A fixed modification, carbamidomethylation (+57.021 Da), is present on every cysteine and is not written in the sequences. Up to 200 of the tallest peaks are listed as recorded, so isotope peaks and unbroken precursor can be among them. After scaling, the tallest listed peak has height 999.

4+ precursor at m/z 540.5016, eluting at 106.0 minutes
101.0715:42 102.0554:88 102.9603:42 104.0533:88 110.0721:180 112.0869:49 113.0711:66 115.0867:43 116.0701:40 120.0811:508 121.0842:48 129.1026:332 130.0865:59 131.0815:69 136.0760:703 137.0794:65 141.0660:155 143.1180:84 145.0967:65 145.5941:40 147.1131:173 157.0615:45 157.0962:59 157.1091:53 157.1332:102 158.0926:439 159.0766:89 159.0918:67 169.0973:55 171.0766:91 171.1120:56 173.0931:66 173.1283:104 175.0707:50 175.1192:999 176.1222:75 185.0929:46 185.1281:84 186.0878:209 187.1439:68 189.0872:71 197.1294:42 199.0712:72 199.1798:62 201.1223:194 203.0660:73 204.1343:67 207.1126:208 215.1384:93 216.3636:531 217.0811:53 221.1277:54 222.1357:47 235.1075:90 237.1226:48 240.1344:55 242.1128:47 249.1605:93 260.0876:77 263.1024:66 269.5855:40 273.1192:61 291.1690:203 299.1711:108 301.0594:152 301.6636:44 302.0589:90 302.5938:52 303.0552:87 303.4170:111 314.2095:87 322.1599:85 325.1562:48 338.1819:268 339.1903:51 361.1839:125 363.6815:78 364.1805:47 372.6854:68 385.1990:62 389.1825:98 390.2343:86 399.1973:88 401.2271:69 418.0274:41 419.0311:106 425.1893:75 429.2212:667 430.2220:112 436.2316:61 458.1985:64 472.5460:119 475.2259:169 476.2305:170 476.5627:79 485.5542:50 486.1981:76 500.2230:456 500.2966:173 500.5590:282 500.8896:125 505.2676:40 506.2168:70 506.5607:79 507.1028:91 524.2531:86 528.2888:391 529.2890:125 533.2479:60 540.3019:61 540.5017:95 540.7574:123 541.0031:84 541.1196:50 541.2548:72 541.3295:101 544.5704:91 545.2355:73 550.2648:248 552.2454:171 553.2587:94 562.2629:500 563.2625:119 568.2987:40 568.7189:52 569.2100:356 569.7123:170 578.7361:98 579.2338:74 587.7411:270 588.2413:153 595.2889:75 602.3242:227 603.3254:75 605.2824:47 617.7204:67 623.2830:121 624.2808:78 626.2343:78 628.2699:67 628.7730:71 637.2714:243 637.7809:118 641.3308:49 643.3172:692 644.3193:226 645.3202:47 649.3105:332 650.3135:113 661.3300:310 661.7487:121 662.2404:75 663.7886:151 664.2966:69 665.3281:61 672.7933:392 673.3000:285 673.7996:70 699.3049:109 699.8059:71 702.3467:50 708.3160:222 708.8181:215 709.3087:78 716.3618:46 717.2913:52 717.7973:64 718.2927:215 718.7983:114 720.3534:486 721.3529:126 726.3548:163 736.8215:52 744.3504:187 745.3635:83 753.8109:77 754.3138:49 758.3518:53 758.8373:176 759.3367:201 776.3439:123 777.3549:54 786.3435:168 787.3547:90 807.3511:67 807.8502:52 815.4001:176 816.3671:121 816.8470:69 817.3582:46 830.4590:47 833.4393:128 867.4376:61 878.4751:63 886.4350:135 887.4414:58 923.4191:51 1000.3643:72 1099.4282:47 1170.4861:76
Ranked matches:
* RGTGGVDTAAVGGVFDVSNADR and a calcium ion in place of two protons (+37.947 Da), position not fixed by the fragments, probability 90%
Protein: Creatine kinase B-type (CKB, P12277); Taxon: Homo sapiens; Precursor neutral mass: 2157.977 Da
What each peak is:
175.1192: y1 +R
361.1839: y3 +AD
475.2259: y4 +N
562.2629: y5 +S
661.3300: y6 +V
587.7411: y11^2+
637.2714: y12^2+ +V
672.7933: y13^2+ +A
708.3160: y14^2+ +A
758.8373: y15^2+ +T
158.0926: b3^2+ +RGT
429.2212: b5 +GG
528.2888: b6 +V
643.3172: b7 +D
322.1599: b7^2+
744.3504: b8 +T
372.6854: b8^2+
815.4001: b9 +A
886.4350: b10 +A
157.1091: y1-H2O
273.1192: y2-NH3
458.1985: y4-NH3
545.2355: y5-NH3
578.7361: y11-H2O^2+
628.2699: y12-H2O^2+
628.7730: y12-NH3^2+
663.7886: y13-H2O^2+
699.3049: y14-H2O^2+
807.3511: y16-H2O^2+
726.3548: b8-H2O
363.6815: b8-H2O^2+
399.1973: b9-H2O^2+
401.2271: a5
500.2966: a6
540.5017: parent^4+
129.1026: int GV-CO
131.0815: int GT-CO
141.0660: int GT-H2O
143.1180: int AV-CO
145.0967: int TA-CO
157.0962: int GV
159.0766: int GT
171.1120: int AV
173.0931: int TA
186.0878: int NA
189.0872: int DT-CO
199.0712: int DT-H2O
217.0811: int DT
299.1711: int AAVG
112.0869: Imm-R-NH3
120.0811: Imm-F
121.0842: Imm-F isotope
176.1222: y1 isotope
364.1805: b8-H2O^2+ isotope
430.2220: b5 isotope
529.2890: b6 isotope
540.7574: parent^4+ isotope
541.0031: parent^4+ 2nd isotope
541.2548: parent^4+ 3rd isotope
563.2625: y5 isotope
579.2338: y11-H2O^2+ isotope
588.2413: y11^2+ isotope
644.3193: b7 isotope
645.3202: b7 2nd isotope
664.2966: y13-H2O^2+ isotope
673.3000: y13^2+ isotope
673.7996: y13^2+ 2nd isotope
699.8059: y14-H2O^2+ isotope
708.8181: y14^2+ isotope
759.3367: y15^2+ isotope
807.8502: y16-H2O^2+ isotope
887.4414: b10 isotope

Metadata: The analysed material came from Homo sapiens. Experimental condition: material: brain tissue; clinical group: idiopathic Parkinson's disease. Enzyme used for proteolysis: trypsin. How were the spectra acquired? On Q Exactive HF, using HCD.